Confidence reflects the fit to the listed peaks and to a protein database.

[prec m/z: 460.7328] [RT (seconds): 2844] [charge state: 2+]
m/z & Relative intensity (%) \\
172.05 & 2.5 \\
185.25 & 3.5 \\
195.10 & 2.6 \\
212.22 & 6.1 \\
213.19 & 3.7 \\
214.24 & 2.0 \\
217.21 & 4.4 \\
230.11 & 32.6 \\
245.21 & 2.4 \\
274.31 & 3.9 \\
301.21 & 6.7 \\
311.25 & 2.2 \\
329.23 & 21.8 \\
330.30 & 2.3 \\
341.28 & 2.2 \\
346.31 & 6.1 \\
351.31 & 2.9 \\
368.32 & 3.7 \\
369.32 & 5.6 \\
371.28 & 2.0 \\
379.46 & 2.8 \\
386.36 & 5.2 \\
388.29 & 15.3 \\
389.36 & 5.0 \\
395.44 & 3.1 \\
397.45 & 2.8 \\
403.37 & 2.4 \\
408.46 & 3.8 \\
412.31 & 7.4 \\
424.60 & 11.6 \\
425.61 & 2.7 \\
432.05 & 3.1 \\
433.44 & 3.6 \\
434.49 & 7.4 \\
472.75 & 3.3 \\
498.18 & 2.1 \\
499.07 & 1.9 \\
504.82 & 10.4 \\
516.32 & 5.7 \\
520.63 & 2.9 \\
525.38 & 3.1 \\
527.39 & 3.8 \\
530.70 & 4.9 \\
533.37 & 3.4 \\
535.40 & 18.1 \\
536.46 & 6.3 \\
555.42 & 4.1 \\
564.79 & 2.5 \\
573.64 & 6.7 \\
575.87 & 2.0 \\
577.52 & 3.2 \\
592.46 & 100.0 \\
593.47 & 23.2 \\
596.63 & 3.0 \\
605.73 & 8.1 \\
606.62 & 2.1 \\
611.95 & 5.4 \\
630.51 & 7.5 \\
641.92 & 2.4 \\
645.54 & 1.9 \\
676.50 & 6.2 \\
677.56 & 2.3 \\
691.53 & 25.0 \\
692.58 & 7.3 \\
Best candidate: DNVGFNVR
How sure: secure
Formula: C39H61N13O13
Calculated monoisotopic mass: 919.4512 Da
Precursor mass error: -0.1 ppm
Share of listed intensity explained: 63%
Bond coverage: 5 of 7
Observed mass: 919.451 Da
Termini: one end was not made by the enzyme
Order not fixed by the main ion series: D1-N2, V7-R8
What each peak is: 592.46 y5; 230.11 b2; 691.53 y6; 593.47 y5 isotope; 329.23 b3; 535.40 y4; 388.29 y3; 692.58 y6 isotope; 301.21 a3; 536.46 y4 isotope; 212.22 b2-H2O; 516.32 b5-NH3; 369.32 b4-NH3; 386.36 b4; 389.36 y3 isotope; 274.31 y2; 368.32 b4-H2O; 533.37 b5; 311.25 b3-H2O; 371.28 y3-NH3

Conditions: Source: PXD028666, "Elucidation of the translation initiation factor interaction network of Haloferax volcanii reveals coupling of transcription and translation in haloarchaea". The sample was sourced from Haloferax volcanii. Sample conditions: material: cytoplasmic extract, nickel affinity eluate; extract: His6-tag co-affinity isolation, tryptic digest. Proteins were proteolysed with trypsin. Acquired on LTQ Orbitrap Velos with CID. Fragment tolerance: 0.5 m/z.